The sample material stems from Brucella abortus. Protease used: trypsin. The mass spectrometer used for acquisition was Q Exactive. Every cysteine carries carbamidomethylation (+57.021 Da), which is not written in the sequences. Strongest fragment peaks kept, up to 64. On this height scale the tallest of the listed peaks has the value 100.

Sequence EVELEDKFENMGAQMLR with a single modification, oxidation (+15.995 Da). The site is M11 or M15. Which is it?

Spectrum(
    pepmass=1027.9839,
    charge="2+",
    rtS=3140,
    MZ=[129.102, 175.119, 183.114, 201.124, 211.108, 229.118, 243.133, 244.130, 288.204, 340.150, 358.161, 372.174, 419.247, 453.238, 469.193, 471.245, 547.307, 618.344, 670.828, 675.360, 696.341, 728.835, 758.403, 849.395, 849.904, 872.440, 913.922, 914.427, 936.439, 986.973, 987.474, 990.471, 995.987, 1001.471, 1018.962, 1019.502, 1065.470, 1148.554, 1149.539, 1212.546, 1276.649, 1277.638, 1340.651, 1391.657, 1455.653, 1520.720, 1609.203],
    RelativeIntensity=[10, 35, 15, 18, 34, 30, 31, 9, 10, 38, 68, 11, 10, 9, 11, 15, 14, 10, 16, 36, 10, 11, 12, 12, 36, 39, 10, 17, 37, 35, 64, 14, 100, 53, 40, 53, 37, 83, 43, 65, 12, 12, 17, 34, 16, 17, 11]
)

When tested against y3 at 419.247, y4 at 547.307 and y6 at 675.360, the placement at M11 holds and the placement at M15 does not. The modification resides on M11; written in full, EVELEDKFENM[Oxidation]GAQMLR.

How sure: 99%
Ions assigned:
175.12 → y1
201.12 → a2
211.11 → b2-H2O
229.12 → b2
243.13 → int(EL)
244.13 → int(DK)
288.20 → y2
340.15 → b3-H2O
358.16 → b3
372.17 → int(ELE)
419.25 → y3
453.24 → b4-H2O
471.25 → b4
547.31 → y4
618.34 → y5
670.83 → y11^2
675.36 → y6
758.40 → y7-CH4SO
849.40 → y14^2
872.44 → y8-CH4SO
913.92 → y15^2
914.43 → y15^2+i
936.44 → y8
990.47 → b8
995.99 → precursor-CH4SO^2
1018.96 → precursor-H2O^2
1065.47 → y9
1148.55 → y10-CH4SO
1212.55 → y10
1276.65 → y11-CH4SO
1340.65 → y11
1455.65 → y12
1520.72 → y13-CH4SO